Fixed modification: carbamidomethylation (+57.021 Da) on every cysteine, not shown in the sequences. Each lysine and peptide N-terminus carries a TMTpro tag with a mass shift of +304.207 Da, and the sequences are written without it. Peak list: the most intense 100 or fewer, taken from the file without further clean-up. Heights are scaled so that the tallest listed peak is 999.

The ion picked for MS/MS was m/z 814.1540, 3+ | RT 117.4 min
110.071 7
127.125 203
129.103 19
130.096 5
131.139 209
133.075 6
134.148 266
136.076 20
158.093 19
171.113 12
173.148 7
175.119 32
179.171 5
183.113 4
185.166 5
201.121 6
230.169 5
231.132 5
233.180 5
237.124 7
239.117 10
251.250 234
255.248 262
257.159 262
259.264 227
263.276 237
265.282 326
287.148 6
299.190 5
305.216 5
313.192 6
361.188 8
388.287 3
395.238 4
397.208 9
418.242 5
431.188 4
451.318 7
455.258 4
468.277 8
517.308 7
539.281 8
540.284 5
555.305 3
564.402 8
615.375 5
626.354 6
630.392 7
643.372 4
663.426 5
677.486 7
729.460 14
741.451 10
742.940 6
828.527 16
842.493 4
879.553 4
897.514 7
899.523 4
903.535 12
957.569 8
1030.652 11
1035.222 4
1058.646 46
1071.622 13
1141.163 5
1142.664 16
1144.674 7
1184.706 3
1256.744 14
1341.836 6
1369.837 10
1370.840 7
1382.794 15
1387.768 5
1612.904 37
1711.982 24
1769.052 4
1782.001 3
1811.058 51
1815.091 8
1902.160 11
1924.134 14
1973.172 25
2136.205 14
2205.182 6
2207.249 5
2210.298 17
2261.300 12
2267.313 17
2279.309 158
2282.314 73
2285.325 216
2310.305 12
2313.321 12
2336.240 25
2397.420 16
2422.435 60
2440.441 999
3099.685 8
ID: YASKPTLNEVVIVSGVR
Certainty: near certain
Modifications: only the fixed ones | Chemical formula: C98[13C]14H188N24[15N]4O31 | Calculated monoisotopic mass: 2439.4346 Da | Share of listed intensity explained: 51% | Backbone bonds with an ion: 13 of 16 | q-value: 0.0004 | Order not shown by the fragments: A2-S3, S14-V16
Fragment annotation:
- reporter, 127.125
- reporter, 131.139
- reporter, 134.148
- immonium Y, 136.076
- y1-NH3, 158.093
- y1, 175.119
- y2-NH3, 257.159
- intact tag, 305.216
- y4, 418.242
- b1, 468.277
- y5, 517.308
- y6, 630.392
- y12^2+, 643.372
- y7, 729.460
- y8, 828.527
- b11-NH3^2+, 897.514
- y9, 957.569
- a4, 1030.652
- b4, 1058.646
- y10, 1071.622
- y11, 1184.706
- b6, 1256.744
- a7, 1341.836
- b7, 1369.837
- b7 isotope, 1370.840
- y13, 1382.794
- b9, 1612.904
- b10, 1711.982
- b11, 1811.058
- y14, 1815.091
- b12, 1924.134
- y16, 1973.172
- p, 2440.441

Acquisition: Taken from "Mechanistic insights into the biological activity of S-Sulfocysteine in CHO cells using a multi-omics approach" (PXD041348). Source species: Cricetulus griseus. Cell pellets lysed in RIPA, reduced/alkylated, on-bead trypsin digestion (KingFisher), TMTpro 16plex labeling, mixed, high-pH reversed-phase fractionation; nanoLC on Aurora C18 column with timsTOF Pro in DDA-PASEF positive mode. Conditions of this sample: run type: fraction series; strain: CHO-K1 GS; material: cells; extract: tryptic peptides, high pH reversed-phase fraction; fraction: fraction 4. Proteolytic enzyme: trypsin. The mass spectrometer was timsTOF Pro.